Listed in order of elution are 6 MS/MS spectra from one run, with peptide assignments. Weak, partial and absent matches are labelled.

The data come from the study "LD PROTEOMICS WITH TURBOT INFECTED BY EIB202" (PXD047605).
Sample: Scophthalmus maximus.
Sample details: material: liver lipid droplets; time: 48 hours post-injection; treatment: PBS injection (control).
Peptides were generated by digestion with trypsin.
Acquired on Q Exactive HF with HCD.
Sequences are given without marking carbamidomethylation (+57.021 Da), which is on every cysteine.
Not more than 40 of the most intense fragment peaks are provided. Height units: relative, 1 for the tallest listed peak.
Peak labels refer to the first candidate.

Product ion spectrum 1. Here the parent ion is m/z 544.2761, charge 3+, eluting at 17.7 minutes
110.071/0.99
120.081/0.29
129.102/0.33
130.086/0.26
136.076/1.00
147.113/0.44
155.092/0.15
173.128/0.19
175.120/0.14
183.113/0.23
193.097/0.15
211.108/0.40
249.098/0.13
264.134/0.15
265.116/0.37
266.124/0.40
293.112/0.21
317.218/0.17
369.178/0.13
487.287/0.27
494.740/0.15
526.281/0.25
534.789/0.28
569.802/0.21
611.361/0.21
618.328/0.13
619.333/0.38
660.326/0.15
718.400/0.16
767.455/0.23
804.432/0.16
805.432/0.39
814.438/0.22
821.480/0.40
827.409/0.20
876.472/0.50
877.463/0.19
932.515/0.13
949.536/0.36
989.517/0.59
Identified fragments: 175.120 -> y1, 611.361 -> y5, 767.455 -> y7, 569.802 -> y10²⁺, 619.333 -> y11²⁺, 293.112 -> b2, 265.116 -> a2, 110.071 -> Imm-H, 136.076 -> Imm-Y
Rank 1: YETVENQGVSHVLR
Conf.: 90%

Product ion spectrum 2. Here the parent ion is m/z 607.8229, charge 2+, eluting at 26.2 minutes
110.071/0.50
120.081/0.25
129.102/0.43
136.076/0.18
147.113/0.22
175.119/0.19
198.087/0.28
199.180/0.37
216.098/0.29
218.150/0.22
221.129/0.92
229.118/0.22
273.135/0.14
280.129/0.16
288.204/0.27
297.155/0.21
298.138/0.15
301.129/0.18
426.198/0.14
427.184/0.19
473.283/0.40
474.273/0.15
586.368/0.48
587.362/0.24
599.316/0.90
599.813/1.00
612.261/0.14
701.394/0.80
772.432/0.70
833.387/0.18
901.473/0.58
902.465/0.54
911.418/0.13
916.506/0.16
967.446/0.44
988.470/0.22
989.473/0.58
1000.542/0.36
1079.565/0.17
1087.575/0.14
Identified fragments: 175.119 -> y1, 988.470 -> y9, 199.180 -> a2, 599.316 -> precursor-NH3²⁺, 599.813 -> precursor-NH3²⁺ M+1
Rank 1: LIGVDDVQEAR
Conf.: 60%
Competing matches: another sequence or form (confidence 40%)

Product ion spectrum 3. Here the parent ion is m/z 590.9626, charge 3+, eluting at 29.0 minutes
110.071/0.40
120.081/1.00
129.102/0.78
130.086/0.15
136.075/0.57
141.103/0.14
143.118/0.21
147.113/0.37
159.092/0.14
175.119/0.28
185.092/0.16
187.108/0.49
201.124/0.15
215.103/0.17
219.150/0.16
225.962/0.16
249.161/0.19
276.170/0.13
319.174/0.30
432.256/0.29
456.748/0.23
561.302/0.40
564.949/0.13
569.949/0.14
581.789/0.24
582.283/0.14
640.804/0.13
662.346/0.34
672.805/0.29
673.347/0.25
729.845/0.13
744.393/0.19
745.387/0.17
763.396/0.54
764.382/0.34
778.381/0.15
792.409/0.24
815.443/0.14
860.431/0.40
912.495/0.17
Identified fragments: 175.119 -> y1, 319.174 -> y3, 432.256 -> y4, 561.302 -> y5, 662.346 -> y6, 763.396 -> y7, 276.170 -> b2, 745.387 -> y7-H2O, 120.081 -> Imm-F
Rank 1: FKDVFANGETTELSGR
Conf.: 90%

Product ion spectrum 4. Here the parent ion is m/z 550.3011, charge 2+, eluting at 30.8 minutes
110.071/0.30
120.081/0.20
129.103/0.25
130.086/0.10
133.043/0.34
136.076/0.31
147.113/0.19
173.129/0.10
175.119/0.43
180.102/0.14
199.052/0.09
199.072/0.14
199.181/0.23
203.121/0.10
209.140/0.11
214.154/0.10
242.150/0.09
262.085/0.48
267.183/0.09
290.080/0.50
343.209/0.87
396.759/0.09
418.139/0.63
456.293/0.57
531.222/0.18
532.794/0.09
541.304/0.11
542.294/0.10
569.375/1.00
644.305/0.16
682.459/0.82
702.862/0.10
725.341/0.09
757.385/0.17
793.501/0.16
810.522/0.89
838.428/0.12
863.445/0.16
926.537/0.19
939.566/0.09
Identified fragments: 175.119 -> y1, 343.209 -> y3, 456.293 -> y4, 569.375 -> y5, 682.459 -> y6, 810.522 -> y7, 939.566 -> y8, 290.080 -> b2, 418.139 -> b3, 531.222 -> b4, 644.305 -> b5, 757.385 -> b6, 133.043 -> a1, 262.085 -> a2, 214.154 -> internal QL-CO, 242.150 -> internal QL
Rank 1: CEQLLIPAR
Conf.: 99%

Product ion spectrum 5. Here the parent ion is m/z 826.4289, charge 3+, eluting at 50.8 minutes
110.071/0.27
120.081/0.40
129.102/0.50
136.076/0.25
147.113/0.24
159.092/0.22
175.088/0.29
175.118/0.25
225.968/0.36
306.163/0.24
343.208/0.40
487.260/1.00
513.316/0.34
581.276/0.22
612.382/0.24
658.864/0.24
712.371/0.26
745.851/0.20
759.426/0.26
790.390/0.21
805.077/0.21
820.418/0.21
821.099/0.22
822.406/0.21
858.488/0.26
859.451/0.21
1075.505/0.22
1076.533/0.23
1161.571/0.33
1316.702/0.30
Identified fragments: 175.118 -> y1, 343.208 -> y3, 513.316 -> y5, 612.382 -> y6, 759.426 -> y7, 858.488 -> y8, 1316.702 -> y12, 658.864 -> y12²⁺, 487.260 -> b5, 712.371 -> b7, 859.451 -> b8, 1161.571 -> b11, 581.276 -> b11²⁺, 820.418 -> precursor-H2O³⁺, 120.081 -> Imm-F
Rank 1: RGSSVPQFTNSPTM[Oxidation]IVM[Oxidation]VGLPAR
Conf.: 90%

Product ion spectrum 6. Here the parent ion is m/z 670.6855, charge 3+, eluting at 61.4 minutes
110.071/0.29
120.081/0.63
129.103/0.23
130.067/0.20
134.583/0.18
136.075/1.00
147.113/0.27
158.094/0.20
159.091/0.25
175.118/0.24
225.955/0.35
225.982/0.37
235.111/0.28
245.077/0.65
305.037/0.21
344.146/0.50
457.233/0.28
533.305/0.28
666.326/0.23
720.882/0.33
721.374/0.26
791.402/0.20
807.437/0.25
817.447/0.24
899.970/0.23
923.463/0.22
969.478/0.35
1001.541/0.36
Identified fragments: 175.118 -> y1, 533.305 -> y5, 817.447 -> y8, 1001.541 -> y10, 720.882 -> y14²⁺, 245.077 -> b2, 344.146 -> b3, 457.233 -> b4, 158.094 -> y1-NH3
Rank 1: DEVLLPLDNPSGNITGTVR
Conf.: 90%